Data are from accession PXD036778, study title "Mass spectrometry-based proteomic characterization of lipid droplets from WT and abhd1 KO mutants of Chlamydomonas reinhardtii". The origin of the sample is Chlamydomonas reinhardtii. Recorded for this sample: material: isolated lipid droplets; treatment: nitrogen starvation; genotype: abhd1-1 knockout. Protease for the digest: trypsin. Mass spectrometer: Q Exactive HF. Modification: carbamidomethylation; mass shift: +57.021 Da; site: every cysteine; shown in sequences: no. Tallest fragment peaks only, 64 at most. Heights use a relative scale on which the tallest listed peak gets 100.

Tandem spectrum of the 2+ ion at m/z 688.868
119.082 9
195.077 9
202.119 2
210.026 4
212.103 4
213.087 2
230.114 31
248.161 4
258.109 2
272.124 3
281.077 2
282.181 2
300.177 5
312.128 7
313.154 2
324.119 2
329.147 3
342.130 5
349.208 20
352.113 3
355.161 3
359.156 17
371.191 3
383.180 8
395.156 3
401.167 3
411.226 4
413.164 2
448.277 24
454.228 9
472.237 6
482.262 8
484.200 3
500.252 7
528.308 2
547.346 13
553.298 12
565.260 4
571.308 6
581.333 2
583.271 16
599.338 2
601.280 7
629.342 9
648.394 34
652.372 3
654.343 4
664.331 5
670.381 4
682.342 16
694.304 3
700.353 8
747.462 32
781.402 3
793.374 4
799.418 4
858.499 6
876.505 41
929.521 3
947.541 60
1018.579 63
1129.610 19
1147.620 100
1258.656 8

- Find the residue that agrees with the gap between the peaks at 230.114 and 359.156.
  The distance between the peaks is 129.042, which fits the residue mass of glutamate (E), 129.043.

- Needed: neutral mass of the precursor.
  1375.721 Da; that is (m/z − 1.00728) times 2.

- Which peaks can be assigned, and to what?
  * 248.161 = y2 +TK
* 349.208 = y3 +T
* 448.277 = y4 +V
* 547.346 = y5 +V
* 648.394 = y6 +T
* 747.462 = y7 +V
* 876.505 = y8 +E
* 947.541 = y9 +A
* 1018.579 = y10 +A
* 1147.620 = y11 +E
* 230.114 = b2 +TQ
* 359.156 = b3 +E
* 858.499 = y8-H2O
* 1129.610 = y11-H2O
* 1258.656 = y12-NH3
* 629.342 = y12-H2O^2+
* 212.103 = b2-H2O
* 213.087 = b2-NH3
* 342.130 = b3-NH3
* 413.164 = b4-NH3
* 484.200 = b5-NH3
* 202.119 = a2
* 258.109 = int(QE)
* 272.124 = int(EAA)
* 329.147 = int(QEA)
* 371.191 = int(AAEV)
* 401.167 = int(EAAE)

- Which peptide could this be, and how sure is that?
  TQEAAEVTVVTTK (secure)

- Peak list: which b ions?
  b2 and b3.

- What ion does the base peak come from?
  m/z 1147.620 is y11: the last 11 residues (EAAEVTVVTTK), charge 1+.

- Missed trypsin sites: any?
  None were missed.

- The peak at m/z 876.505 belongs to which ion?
  Ion y8 is the peak at m/z 876.505: the last 8 residues (EVTVVTTK), charge 1+.